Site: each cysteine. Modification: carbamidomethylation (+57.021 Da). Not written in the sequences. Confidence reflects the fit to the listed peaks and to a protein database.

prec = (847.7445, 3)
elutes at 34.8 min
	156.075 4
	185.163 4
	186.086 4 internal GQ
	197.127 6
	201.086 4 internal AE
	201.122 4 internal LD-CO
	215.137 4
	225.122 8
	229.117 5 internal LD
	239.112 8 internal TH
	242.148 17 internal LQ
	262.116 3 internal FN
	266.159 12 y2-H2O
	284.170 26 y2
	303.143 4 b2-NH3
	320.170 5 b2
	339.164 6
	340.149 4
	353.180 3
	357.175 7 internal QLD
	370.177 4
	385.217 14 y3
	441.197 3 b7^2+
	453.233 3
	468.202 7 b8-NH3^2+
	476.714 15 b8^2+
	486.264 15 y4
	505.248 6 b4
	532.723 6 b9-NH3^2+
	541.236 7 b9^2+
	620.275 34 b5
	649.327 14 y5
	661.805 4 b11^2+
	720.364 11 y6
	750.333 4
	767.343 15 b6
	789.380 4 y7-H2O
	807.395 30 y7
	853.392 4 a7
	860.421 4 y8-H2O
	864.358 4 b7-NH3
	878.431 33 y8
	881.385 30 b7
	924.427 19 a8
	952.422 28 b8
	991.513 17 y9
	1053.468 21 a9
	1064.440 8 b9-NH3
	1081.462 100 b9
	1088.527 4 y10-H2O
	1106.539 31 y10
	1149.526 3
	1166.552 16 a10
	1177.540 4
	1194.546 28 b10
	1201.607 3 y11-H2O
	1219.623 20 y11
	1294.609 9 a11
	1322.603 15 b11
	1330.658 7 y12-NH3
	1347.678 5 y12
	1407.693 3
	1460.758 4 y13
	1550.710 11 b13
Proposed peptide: YRGQDFNAELQLDLASAYTTHK (confidence 0.98)
Modified residues: none; Formula: C112H169N31O37; Error: -7.0 ppm; Explained intensity: 92%; Bonds covered: 18 of 21; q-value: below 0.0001; Taxon: Flavobacterium johnsoniae

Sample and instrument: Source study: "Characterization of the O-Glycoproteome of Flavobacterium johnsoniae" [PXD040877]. Material from Flavobacterium johnsoniae UW101 was analysed. Recorded for this sample: strain: UW101; material: soluble fraction; extract: SDS-PAGE gel bands, trypsin digest. Digestion: trypsin. Run on Orbitrap Fusion Lumos.